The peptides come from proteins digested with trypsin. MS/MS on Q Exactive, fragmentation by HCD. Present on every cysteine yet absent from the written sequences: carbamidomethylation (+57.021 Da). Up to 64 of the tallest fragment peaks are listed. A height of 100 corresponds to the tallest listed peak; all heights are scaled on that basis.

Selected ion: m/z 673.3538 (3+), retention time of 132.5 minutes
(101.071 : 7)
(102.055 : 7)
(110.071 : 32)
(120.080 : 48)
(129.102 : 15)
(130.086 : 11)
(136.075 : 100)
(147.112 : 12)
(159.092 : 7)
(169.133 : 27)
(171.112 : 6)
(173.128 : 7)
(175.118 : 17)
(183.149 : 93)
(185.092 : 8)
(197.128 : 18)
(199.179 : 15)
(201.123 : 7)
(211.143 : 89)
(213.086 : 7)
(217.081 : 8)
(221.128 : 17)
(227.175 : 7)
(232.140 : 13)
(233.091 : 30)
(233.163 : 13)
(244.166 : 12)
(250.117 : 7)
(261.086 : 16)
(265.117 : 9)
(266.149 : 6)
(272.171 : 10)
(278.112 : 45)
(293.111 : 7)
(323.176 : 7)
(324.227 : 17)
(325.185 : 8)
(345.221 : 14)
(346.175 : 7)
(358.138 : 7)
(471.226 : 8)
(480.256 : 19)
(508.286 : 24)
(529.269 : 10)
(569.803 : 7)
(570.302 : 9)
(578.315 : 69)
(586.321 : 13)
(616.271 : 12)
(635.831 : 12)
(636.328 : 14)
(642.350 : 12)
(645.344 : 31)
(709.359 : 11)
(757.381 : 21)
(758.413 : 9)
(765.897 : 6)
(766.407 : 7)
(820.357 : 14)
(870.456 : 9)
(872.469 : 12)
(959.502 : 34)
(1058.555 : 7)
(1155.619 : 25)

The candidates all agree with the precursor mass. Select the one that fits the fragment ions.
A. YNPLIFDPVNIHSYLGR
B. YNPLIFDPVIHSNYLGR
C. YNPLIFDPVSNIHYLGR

The answer is C. Matched b and y ions stand at 13 for A, 13 for B and 15 for C.

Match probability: 99%
Peaks accounted for: 110.07 immonium H, 120.08 immonium F, 136.08 immonium Y, 169.13 internal PV-CO, 171.11 internal LG, 175.12 y1, 183.15 internal PL-CO, 185.09 internal DP-CO, 197.13 internal PV, 199.18 internal LI-CO, 211.14 internal PL, 213.09 internal DP, 227.18 internal LI, 232.14 y2, 250.12 a2, 261.09 b2-NH3, 278.11 b2, 323.18 y5²⁺, 324.23 internal PLI, 325.19 internal NPL, 345.22 y3, 358.14 b3-NH3, 471.23 b4-NH3, 480.26 y8²⁺, 508.29 y4, 569.80 y10-NH3²⁺, 570.30 y10-NH3²⁺ 13C, 578.32 y10²⁺, 586.32 internal PLIFD, 635.83 y11²⁺, 636.33 y11²⁺ 13C, 645.34 y5, 709.36 y12²⁺, 765.90 y13²⁺, 872.47 y7, 959.50 y8, 1155.62 y10